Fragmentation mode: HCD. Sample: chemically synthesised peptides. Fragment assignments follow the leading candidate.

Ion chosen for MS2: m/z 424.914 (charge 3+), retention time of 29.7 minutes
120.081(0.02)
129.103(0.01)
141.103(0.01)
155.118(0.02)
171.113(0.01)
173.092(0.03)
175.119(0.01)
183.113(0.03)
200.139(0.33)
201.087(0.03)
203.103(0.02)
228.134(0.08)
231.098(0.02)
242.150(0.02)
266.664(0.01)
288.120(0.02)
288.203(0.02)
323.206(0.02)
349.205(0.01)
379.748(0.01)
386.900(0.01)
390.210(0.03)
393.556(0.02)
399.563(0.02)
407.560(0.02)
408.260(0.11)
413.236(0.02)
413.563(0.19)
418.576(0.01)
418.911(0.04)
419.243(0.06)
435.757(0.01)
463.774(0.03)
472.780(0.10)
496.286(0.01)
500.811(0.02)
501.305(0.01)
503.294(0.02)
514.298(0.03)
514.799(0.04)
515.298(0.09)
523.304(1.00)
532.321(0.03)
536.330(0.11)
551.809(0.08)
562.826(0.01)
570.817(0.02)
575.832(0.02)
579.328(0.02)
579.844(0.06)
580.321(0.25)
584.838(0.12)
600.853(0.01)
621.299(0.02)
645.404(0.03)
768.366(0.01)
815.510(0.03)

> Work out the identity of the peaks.
171.113 = internal GL, 175.119 = y1, 200.139 = a2, 203.103 = internal TE-CO, 228.134 = b2, 231.098 = internal TE, 266.664 = y4^2, 288.120 = internal TEG, 323.206 = y5^2, 349.205 = y9^3, 379.748 = y6^2, 386.900 = y10^3, 408.260 = y7^2, 413.236 = internal EGLL, 418.911 = prec-H2O^3, 419.243 = prec-NH3^3, 463.774 = y8-H2O^2, 472.780 = y8^2, 514.298 = y9-H2O^2, 514.799 = y9-H2O^2 isotope, 515.298 = y4-NH3, 523.304 = y9^2, 532.321 = y4, 579.844 = y10^2, 645.404 = y5, 815.510 = y7

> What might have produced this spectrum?
NITEGLLTQKR (99%)